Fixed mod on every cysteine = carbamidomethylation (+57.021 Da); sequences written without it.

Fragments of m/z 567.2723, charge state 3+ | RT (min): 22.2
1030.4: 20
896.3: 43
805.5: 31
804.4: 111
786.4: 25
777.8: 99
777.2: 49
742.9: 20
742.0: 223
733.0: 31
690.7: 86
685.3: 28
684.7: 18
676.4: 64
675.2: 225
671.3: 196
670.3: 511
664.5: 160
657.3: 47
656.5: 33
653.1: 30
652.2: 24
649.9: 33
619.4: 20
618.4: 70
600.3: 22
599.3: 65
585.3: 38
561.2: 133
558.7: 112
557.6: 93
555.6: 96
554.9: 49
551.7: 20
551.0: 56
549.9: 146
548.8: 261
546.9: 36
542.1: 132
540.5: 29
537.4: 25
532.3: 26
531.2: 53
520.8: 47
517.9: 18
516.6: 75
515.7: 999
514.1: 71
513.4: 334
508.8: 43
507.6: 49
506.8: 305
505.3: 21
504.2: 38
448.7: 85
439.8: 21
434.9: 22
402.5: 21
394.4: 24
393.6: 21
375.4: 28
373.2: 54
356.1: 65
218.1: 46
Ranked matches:
- KDEPEAPEEGSEALAK [0.99]
Mods: none
Theoretical neutral mass: 1698.7948 Da
Precursor mass error: +0.1 ppm
Matched intensity: 68%
Organism: Eubacterium limosum
Precursor neutral mass: 1698.795 Da
Order not shown by the fragments: K1-E3, P4-E5, P7-E8, A15-K16
Explained peaks:
1030.4: 20 [y10]
896.3: 43 [b8]
805.5: 31 [y8 iso1]
804.4: 111 [y8]
786.4: 25 [?]
777.8: 99 [?]
777.2: 49 [?]
742.9: 20 [?]
742.0: 223 [b14^2]
733.0: 31 [?]
690.7: 86 [?]
685.3: 28 [b13^2]
684.7: 18 [?]
676.4: 64 [y7 iso1]
675.2: 225 [y7]
671.3: 196 [b6 iso1]
670.3: 511 [b6]
664.5: 160 [y13^2]
657.3: 47 [y7-H2O]
656.5: 33 [?]
653.1: 30 [?]
652.2: 24 [?]
649.9: 33 [b12^2]
619.4: 20 [y6 iso1]
618.4: 70 [y6]
600.3: 22 [?]
599.3: 65 [b5]
585.3: 38 [b11^2]
561.2: 133 [p-H2O^3]
558.7: 112 [?]
557.6: 93 [?]
555.6: 96 [?]
554.9: 49 [?]
551.7: 20 [?]
551.0: 56 [?]
549.9: 146 [?]
548.8: 261 [?]
546.9: 36 [?]
542.1: 132 [b10^2 or y11-H2O^2]
540.5: 29 [?]
537.4: 25 [?]
532.3: 26 [?]
531.2: 53 [?]
520.8: 47 [?]
517.9: 18 [?]
516.6: 75 [?]
515.7: 999 [y10^2]
514.1: 71 [?]
513.4: 334 [b9^2]
508.8: 43 [?]
507.6: 49 [?]
506.8: 305 [y10-H2O^2]
505.3: 21 [?]
504.2: 38 [?]
448.7: 85 [b8^2]
439.8: 21 [?]
434.9: 22 [?]
402.5: 21 [?]
394.4: 24 [?]
393.6: 21 [?]
375.4: 28 [?]
373.2: 54 [b3]
356.1: 65 [b3-NH3]
218.1: 46 [y2]

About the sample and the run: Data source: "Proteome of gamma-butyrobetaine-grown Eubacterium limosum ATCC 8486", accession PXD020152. Organism of origin: Eubacterium limosum. Proteins were subjected to digestion with trypsin. For these measurements the instrument was Orbitrap Fusion. Expect fragment mass errors of up to 0.5 m/z.